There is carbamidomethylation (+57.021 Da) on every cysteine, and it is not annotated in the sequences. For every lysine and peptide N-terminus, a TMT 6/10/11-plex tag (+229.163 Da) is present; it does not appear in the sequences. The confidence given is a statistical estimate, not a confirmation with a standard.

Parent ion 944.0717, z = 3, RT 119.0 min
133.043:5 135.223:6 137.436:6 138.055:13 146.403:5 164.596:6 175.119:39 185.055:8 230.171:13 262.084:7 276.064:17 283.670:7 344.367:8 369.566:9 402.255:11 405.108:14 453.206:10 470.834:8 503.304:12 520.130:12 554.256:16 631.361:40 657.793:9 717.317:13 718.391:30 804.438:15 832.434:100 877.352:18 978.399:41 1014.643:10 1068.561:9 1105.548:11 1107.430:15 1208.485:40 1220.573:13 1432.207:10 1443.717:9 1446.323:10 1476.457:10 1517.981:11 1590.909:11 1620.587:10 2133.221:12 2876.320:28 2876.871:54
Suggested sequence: TATQSNICDEDSATETCYTYDR
Match probability: 99%
Lower-ranked matches: nothing close
PTMs: only the fixed ones
Chemical formula: C111[13C]4H177N30[15N]O48S2
Error: +0.9 ppm
Cleavages seen: 15 of 21
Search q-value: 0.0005
Species: Homo sapiens
Specificity: one end was not made by the enzyme
Peaks accounted for: 133.04 -> Imm-C(cam); 175.12 -> y1; 230.17 -> cleaved tag; 262.08 -> internal TC; 276.06 -> internal CD; 402.26 -> b2; 405.11 -> internal CDE; 453.21 -> y3; 503.30 -> b3; 520.13 -> internal CDED; 554.26 -> y4; 631.36 -> b4; 717.32 -> y5; 718.39 -> b5; 804.44 -> a6; 832.43 -> b6; 877.35 -> y6; 978.40 -> y7; 1105.55 -> b8; 1107.43 -> y8; 1208.49 -> y9; 1220.57 -> b9

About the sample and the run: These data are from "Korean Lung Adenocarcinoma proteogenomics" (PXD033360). Sample species: Homo sapiens. Experimental condition: material: lung tissue; clinical group: never-smoker lung adenocarcinoma without EGFR or ALK alteration; extract: tryptic peptides, high-pH reversed-phase fraction, global proteome; fraction: 22. Protease: trypsin. Acquisition details: instrument Q Exactive, fragmentation HCD.